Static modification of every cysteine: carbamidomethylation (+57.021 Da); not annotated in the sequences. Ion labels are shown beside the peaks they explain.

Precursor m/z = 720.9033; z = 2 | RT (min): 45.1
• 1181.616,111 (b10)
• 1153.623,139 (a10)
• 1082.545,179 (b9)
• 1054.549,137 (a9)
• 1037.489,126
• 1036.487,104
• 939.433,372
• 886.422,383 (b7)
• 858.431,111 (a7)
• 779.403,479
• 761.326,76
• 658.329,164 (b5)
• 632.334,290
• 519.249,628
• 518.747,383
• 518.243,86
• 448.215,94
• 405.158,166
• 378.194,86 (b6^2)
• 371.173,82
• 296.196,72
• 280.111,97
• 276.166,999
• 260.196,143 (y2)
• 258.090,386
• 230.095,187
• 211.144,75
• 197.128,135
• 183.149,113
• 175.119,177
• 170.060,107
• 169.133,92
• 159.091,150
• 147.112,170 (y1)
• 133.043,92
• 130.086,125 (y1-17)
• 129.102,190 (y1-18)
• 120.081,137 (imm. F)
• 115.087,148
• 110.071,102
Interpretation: RQFPEPMPVVLK
ID confidence: secure
Runners-up: -
Chemical formula: C67H109N17O16S
Bond coverage: 6 of 11
Observed mass: 1439.792 Da
Order not shown by the fragments: R1-E5, P8-V9

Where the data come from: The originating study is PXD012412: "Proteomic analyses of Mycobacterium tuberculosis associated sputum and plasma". Species listed for the study: Mycobacterium tuberculosis and Homo sapiens. Sample conditions: extract: FASP tryptic digest. For digestion, trypsin was used. Which instrument and fragmentation? Q Exactive and HCD.